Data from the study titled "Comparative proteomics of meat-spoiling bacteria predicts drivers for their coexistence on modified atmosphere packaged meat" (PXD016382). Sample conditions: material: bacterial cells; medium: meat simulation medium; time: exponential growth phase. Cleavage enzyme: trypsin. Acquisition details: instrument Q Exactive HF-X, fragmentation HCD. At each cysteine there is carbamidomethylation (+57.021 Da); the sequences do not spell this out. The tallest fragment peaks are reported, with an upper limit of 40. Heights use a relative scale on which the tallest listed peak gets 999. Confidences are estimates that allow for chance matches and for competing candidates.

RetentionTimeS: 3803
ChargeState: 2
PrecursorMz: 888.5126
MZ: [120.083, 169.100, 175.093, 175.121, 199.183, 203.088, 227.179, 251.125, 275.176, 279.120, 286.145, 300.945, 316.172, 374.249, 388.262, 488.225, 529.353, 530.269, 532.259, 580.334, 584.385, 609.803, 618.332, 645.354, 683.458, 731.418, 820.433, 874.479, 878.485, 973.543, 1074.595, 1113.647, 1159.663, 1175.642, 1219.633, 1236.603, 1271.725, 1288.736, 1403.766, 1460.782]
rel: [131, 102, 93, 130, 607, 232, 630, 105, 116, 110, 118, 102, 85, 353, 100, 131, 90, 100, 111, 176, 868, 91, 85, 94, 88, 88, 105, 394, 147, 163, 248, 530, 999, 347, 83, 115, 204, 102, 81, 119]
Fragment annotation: [(275.176, "y2"), (388.262, "y3"), (584.385, "y5"), (683.458, "y6"), (1113.647, "y10"), (1271.725, "y12"), (227.179, "b2"), (374.249, "b3"), (645.354, "b6-18"), (199.183, "a2"), (251.125, "internal-FM-28"), (279.120, "internal-FM"), (530.269, "internal-PDFAV"), (120.083, "Imm-F")]
Proposed peptides:
#1 IIFMGTPDFAVPVLQK 90%
Chemical formula: C85H134N18O21S
Calculated monoisotopic mass: 1774.9692 Da
Precursor mass error: +23.3 ppm
Bonds covered: 8 of 15
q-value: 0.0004
Source protein: Methionyl-tRNA formyltransferase (fmt, A0A1D2JXB8)
Residues: 4-19
Organism: Brochothrix thermosphacta
Further peaks fit a co-eluting peptide: GNVPSHTEIDSVVAVPALFLQEVSR/3 at m/z 888.82, with y1 175.121, y5 618.332, y6 731.418, y7 878.485, y10 1159.663, b12 1236.603